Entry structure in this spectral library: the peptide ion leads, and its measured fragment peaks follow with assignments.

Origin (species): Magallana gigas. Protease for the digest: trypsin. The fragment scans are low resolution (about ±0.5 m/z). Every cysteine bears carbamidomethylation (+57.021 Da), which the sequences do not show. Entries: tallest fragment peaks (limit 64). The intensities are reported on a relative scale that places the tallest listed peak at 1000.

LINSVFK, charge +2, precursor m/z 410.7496
mz[173.12]=142
mz[174.11]=15
mz[195.07]=10
mz[199.15]=311 a2
mz[200.17]=26
mz[201.09]=115
mz[202.05]=12
mz[225.17]=14
mz[227.18]=184 b2
mz[228.19]=20
mz[242.18]=48
mz[243.17]=14
mz[287.27]=10
mz[294.21]=21 y2
mz[305.21]=25
mz[310.32]=17
mz[314.25]=24
mz[323.27]=34 b3-H2O
mz[331.27]=11
mz[341.35]=25 b3
mz[349.23]=20
mz[367.17]=31
mz[392.27]=12
mz[393.25]=51 y3
mz[395.56]=11
mz[398.61]=29
mz[401.16]=46
mz[402.02]=96 precursor-H2O²⁺
mz[402.76]=14
mz[430.30]=13
mz[466.47]=33
mz[477.34]=13
mz[480.25]=46 y4
mz[482.56]=19
mz[483.28]=26
mz[499.32]=13
mz[506.23]=57
mz[507.29]=21
mz[530.62]=13
mz[561.38]=11
mz[572.25]=12
mz[576.37]=18
mz[577.32]=123 y5-NH3
mz[578.30]=40 y5-NH3 isotope
mz[594.30]=1000 y5
mz[595.25]=203 y5 isotope
mz[595.86]=12
mz[619.37]=428
mz[620.35]=135
mz[621.29]=16
mz[636.42]=11
mz[674.43]=11
mz[707.40]=57 y6
mz[708.39]=19 y6 isotope
Chance of being right: 0.99

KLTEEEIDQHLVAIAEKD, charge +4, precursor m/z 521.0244
mz[204.16]=217
mz[231.57]=35
mz[269.25]=103
mz[276.22]=36
mz[288.36]=94 y5²⁺
mz[297.24]=91
mz[319.30]=52
mz[323.88]=66
mz[391.29]=76 y3
mz[398.27]=43
mz[422.47]=46
mz[451.49]=113 y12³⁺
mz[462.32]=368 y4
mz[463.29]=70 y4 isotope
mz[467.32]=71
mz[470.25]=50
mz[472.38]=35 b4
mz[479.57]=182 b12³⁺ or b8²⁺
mz[493.37]=47
mz[494.51]=50
mz[503.12]=193 b13³⁺
mz[505.17]=47
mz[508.49]=58
mz[509.11]=112
mz[511.52]=528
mz[512.46]=312
mz[514.62]=65
mz[529.38]=116
mz[530.40]=45
mz[540.94]=102 b14³⁺
mz[562.49]=41 y10²⁺
mz[564.59]=172 b15³⁺
mz[575.37]=90 y5
mz[593.08]=39
mz[601.46]=41 b5
mz[620.04]=371 y11²⁺
mz[620.86]=41
mz[634.14]=128
mz[643.60]=330
mz[644.55]=73
mz[646.42]=101 y6
mz[647.54]=41 y6 isotope
mz[649.99]=47
mz[650.60]=48
mz[666.56]=35
mz[669.07]=182 b11²⁺
mz[676.56]=202 y12²⁺
mz[718.63]=316 b12²⁺
mz[719.48]=66
mz[721.49]=57
mz[722.47]=41
mz[730.46]=115 b6
mz[731.47]=54 b6 isotope
mz[741.21]=44
mz[743.48]=173
mz[744.64]=115
mz[745.58]=75
mz[754.15]=1000 b13²⁺
mz[755.02]=147
mz[810.67]=165 b14²⁺
mz[811.49]=42
mz[836.49]=448
mz[837.51]=301
mz[838.48]=66
Chance of being right: 0.99

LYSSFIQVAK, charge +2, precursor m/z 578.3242
mz[249.35]=119 a2
mz[250.31]=22
mz[277.26]=64 b2
mz[364.28]=22 b3
mz[387.34]=20
mz[388.37]=31
mz[415.33]=20
mz[431.37]=23
mz[445.39]=22 y4
mz[476.34]=1000
mz[477.85]=43
mz[479.95]=42
mz[498.36]=158
mz[499.37]=92
mz[500.34]=26
mz[523.04]=23
mz[525.04]=22
mz[532.35]=20
mz[542.52]=28
mz[543.41]=18
mz[551.48]=38
mz[553.49]=18
mz[558.34]=62 y5
mz[559.55]=24
mz[560.45]=105
mz[565.96]=93
mz[566.84]=23
mz[569.33]=520 precursor-H2O²⁺
mz[594.59]=21
mz[595.54]=21
mz[598.46]=24 b5
mz[599.35]=23
mz[602.59]=22
mz[603.41]=46
mz[607.61]=39
mz[608.43]=83
mz[617.07]=100
mz[617.91]=45
mz[655.79]=23
mz[664.08]=46
mz[664.87]=26
mz[665.48]=26
mz[668.57]=25
mz[669.42]=18
mz[670.74]=18
mz[684.29]=19
mz[691.47]=19
mz[700.56]=69
mz[705.40]=35 y6
mz[707.04]=23
mz[711.31]=20 b6
mz[719.24]=33
mz[720.05]=27
mz[728.07]=36
mz[741.41]=64
mz[755.75]=23
mz[756.51]=22
mz[765.13]=76
mz[766.04]=29
mz[792.45]=41 y7
mz[879.50]=313 y8
mz[880.51]=32 y8 isotope
mz[951.45]=51
mz[1009.40]=25 b9
Chance of being right: 0.99

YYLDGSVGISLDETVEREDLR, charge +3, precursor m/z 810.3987
mz[299.22]=110 a2
mz[327.20]=76 b2
mz[616.30]=57
mz[695.71]=79
mz[701.90]=56
mz[731.51]=109 y12²⁺
mz[733.65]=63
mz[735.56]=42
mz[746.43]=43
mz[766.50]=44
mz[772.98]=48
mz[775.29]=77
mz[778.46]=49
mz[780.36]=48 b7-H2O
mz[782.73]=53
mz[783.85]=306
mz[788.08]=41 y13²⁺
mz[789.17]=177
mz[791.40]=82
mz[792.32]=95
mz[793.21]=122
mz[794.43]=49
mz[795.44]=63
mz[796.44]=49
mz[798.00]=102 b15-H2O²⁺
mz[798.92]=106
mz[800.22]=60
mz[801.15]=132
mz[851.04]=43
mz[858.65]=44
mz[865.19]=42
mz[866.11]=103 y15²⁺
mz[867.11]=43
mz[882.37]=61
mz[898.81]=63
mz[900.55]=50
mz[901.99]=43
mz[909.50]=109 y16²⁺
mz[914.77]=70
mz[921.24]=53
mz[923.52]=45
mz[929.50]=43
mz[938.12]=309 y17²⁺
mz[939.29]=118
mz[944.71]=41
mz[955.12]=42
mz[960.50]=47
mz[976.87]=76
mz[979.18]=62
mz[985.73]=70
mz[995.67]=502 y18²⁺
mz[996.52]=50
mz[1012.35]=42
mz[1014.29]=56
mz[1033.61]=44
mz[1040.50]=43
mz[1042.78]=82
mz[1043.54]=115
mz[1052.20]=1000 y19²⁺
mz[1053.00]=193
mz[1071.48]=43 b19²⁺
mz[1093.28]=51
mz[1128.03]=40 b20²⁺
mz[1142.37]=79
Chance of being right: 0.99

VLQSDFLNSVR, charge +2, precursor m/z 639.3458
mz[213.18]=63 b2
mz[274.28]=43 y2
mz[341.30]=132 b3
mz[361.34]=178 y3
mz[415.58]=33
mz[428.31]=47 b4
mz[460.32]=50
mz[461.25]=39
mz[475.31]=301 y4
mz[476.25]=91 y4 isotope
mz[488.47]=40
mz[495.16]=94
mz[495.84]=53
mz[500.97]=81
mz[516.24]=40
mz[517.24]=55
mz[524.48]=620 y9-H2O²⁺
mz[525.34]=77
mz[533.39]=1000 y9²⁺
mz[535.29]=39
mz[536.35]=38
mz[538.98]=60
mz[539.78]=36
mz[543.33]=175 b5
mz[544.37]=47 b5 isotope
mz[574.29]=37
mz[588.34]=230 y5
mz[589.17]=48 y5 isotope
mz[590.00]=192 y10²⁺
mz[602.31]=165
mz[603.56]=54
mz[608.40]=35
mz[612.71]=47
mz[615.99]=35
mz[621.19]=70
mz[622.20]=140
mz[627.08]=37
mz[627.95]=85
mz[630.23]=507 precursor-H2O²⁺
mz[630.98]=641
mz[676.37]=52
mz[690.45]=59 b6
mz[735.50]=297 y6
mz[736.50]=92 y6 isotope
mz[775.33]=43
mz[790.47]=129
mz[791.43]=37
mz[803.51]=160 b7
mz[804.43]=42 b7 isotope
mz[808.15]=40
mz[830.61]=37
mz[831.52]=42
mz[850.52]=173 y7
mz[851.50]=73 y7 isotope
mz[917.49]=54 b8
mz[918.50]=34 b8 isotope
mz[937.53]=523 y8
mz[938.49]=228 y8 isotope
mz[1033.43]=40
mz[1048.57]=44 y9-NH3
mz[1049.53]=48
mz[1065.57]=376 y9
mz[1066.55]=129 y9 isotope
mz[1103.57]=66 b10
Chance of being right: 0.99